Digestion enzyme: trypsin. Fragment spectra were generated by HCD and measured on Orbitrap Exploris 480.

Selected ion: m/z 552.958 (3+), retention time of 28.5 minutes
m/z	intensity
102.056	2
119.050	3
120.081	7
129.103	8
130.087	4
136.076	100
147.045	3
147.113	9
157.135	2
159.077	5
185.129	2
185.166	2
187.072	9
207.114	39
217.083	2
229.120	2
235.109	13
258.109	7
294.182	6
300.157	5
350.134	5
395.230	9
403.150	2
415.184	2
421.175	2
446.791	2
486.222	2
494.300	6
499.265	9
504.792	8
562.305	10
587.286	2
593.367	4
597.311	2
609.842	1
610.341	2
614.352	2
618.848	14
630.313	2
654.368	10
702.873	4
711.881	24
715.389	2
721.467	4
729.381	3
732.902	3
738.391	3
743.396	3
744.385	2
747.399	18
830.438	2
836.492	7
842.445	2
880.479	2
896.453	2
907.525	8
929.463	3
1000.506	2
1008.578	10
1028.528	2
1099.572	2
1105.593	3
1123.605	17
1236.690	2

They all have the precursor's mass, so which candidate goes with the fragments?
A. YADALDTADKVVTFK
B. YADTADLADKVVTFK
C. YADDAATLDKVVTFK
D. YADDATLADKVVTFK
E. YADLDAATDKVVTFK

A
Matched b and y ions per candidate: 20 for A, 13 for B, 12 for C, 13 for D and 14 for E.

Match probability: 99%
Interpreted peaks: 136.08 immonium Y | 207.11 a2 | 711.88 y13^2 | 747.40 y14^2 | 1123.61 y10 | 618.85 y11^2 | 235.11 b2 | 654.37 y12^2 | 1008.58 y9 | 562.31 y10^2 | 187.07 int AD | 395.23 y3 | 147.11 y1 | 129.10 y1-H2O | 907.53 y8 | 504.79 y9^2 | 258.11 int ADA | 836.49 y7 | 120.08 immonium F | 294.18 y2 | 494.30 y4 | 300.16 int DAL | 350.13 b3 | 159.08 int AD-CO | 702.87 y13-H2O^2 | 721.47 y6 | 593.37 y5 | 130.09 y1-NH3 | 738.39 y14-H2O^2 | 1105.59 y10-H2O | 1236.69 y11 | 610.34 y11-NH3^2 | 229.12 int LD | 157.14 int AL-CO | 415.18 int DALD | 185.13 int AL | 217.08 int DT | 421.18 b4 | 403.15 int DTAD | 609.84 y11-H2O^2